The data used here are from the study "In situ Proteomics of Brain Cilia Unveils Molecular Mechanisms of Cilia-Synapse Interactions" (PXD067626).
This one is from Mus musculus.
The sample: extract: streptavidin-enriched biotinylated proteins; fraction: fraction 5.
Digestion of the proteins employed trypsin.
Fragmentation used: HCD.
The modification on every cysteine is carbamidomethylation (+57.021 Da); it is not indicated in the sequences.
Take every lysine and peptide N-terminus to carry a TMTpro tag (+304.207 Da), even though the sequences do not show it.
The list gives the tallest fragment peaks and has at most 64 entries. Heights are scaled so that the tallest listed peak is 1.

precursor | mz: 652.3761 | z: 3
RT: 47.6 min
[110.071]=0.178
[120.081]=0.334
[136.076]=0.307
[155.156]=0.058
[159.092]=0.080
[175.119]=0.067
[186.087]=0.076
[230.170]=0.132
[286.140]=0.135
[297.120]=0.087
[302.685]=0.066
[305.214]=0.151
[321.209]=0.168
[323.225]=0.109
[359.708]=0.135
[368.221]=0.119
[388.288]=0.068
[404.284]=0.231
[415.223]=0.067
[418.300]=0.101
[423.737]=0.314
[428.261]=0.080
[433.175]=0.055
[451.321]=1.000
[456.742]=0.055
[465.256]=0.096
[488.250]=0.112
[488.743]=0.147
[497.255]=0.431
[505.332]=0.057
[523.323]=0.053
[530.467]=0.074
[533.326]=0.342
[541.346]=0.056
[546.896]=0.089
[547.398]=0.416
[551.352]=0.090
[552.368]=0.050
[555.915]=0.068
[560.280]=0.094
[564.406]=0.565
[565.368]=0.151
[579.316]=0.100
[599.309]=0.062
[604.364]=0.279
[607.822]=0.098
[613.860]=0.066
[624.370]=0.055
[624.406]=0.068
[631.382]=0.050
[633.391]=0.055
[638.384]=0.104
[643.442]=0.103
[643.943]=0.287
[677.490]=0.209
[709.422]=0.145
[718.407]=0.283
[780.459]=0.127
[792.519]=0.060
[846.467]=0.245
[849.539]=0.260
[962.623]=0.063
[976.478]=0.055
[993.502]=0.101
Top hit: VEANQM(ox)LGDLIK
Match probability: 0.99
Modifications: oxidation on M6
Precursor mass error: +0.5 ppm
Explained intensity: 41%
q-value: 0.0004
Observed mass: 1954.106 Da
Specificity: one end was not made by the enzyme
Order taken from the database: none
Assignments:
- 451.321: y1
- 564.406: y2
- 533.326: b2
- 718.407: b4
- 604.364: b3
- 849.539: y5
- 846.467: b5
- 404.284: b1
- 677.490: y3
- 305.214: cleaved tag
- 286.140: int. LGD
- 993.502: b6
- 962.623: y6
- 792.519: y4
- 505.332: a2
- 433.175: int. M(ox)LGD
- 976.478: b6-17